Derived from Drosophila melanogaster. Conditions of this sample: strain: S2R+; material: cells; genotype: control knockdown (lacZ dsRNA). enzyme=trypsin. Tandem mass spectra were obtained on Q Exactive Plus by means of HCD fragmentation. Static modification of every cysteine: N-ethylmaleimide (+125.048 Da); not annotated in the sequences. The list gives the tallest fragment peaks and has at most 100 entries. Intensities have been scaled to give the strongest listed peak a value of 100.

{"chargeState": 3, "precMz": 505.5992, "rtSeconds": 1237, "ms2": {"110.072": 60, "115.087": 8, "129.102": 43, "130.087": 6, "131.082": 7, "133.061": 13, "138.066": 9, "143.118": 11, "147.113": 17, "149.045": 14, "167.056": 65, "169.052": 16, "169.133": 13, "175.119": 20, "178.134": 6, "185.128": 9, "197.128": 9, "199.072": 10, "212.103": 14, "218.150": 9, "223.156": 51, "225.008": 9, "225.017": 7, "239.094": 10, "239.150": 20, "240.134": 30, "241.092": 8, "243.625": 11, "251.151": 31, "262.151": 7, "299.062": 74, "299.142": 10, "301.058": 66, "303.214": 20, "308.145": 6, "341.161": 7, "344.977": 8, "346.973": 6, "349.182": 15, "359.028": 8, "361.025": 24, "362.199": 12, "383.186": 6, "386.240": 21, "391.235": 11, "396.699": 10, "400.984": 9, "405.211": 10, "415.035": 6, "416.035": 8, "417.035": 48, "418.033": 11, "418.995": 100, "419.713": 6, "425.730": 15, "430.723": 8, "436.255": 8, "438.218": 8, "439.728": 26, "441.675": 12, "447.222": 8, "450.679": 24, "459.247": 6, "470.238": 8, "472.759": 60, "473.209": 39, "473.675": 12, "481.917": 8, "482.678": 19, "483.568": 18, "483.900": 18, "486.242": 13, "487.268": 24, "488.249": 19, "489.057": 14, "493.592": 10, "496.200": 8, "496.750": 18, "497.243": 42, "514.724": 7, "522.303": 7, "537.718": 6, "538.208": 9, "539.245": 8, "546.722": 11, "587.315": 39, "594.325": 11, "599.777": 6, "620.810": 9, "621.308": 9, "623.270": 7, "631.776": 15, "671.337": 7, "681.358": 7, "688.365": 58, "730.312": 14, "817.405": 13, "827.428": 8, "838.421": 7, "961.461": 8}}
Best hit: QKPVTGSETNSPAAK
Match probability: 99%
Calculated monoisotopic mass: 1513.7736 Da; Share of listed intensity explained: 19%; Bonds covered: 7 of 14; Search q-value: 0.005; Order taken from the database: Q1-T5, G6-S7, N10-S11, P12-A13
Labelled peaks: 147.113 y(1); 218.150 y(2); 386.240 y(4); 587.315 y(6); 688.365 y(7); 817.405 y(8); 961.461 y(10); 827.428 b(8); 129.102 y(1)-H2O; 130.087 y(1)-NH3; 671.337 y(7)-NH3; 620.810 y(13)-H2O^2; 621.308 y(13)-NH3^2; 239.150 b(2)-H2O; 240.134 b(2)-NH3; 436.255 b(4)-NH3; 594.325 b(6)-NH3; 681.358 b(7)-NH3; 405.211 b(8)-H2O^2